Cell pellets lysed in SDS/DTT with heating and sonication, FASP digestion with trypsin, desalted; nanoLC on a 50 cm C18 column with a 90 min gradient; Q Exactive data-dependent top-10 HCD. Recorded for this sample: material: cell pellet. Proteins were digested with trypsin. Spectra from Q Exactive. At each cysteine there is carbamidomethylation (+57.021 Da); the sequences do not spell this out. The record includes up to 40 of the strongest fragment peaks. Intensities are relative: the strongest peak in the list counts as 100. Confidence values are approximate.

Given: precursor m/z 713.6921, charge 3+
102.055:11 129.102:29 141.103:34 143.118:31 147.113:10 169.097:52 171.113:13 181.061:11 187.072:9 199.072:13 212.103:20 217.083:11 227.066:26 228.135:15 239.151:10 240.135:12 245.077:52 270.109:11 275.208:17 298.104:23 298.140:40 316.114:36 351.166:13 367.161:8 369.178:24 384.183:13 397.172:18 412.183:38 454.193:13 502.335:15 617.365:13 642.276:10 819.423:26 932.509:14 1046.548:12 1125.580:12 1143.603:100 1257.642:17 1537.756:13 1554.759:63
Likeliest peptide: EDAVGIPAENPNLSDDVQKK (99%)
Intensity explained: 79%; Backbone bonds with an ion: 11 of 19; Residues the ladder does not order: E1-D2, V4-E9, S14-D15, V17-Q18
Fragment matches:
102.055: a1
129.102: y1-H2O
141.103: int PA-CO
143.118: int AV-CO
147.113: y1
169.097: int PA
171.113: int AV
187.072: int DA
212.103: int NP
217.083: a2
227.066: b2-H2O
228.135: int NL
245.077: b2
275.208: y2
298.104: b3-H2O
298.140: int PAE
316.114: b3
397.172: b4-H2O
412.183: int PAEN
454.193: b5-H2O
502.335: y4
617.365: y5
642.276: int PNLSDD
819.423: y7
932.509: y8
1046.548: y9
1143.603: y10
1257.642: y11
1537.756: y14-NH3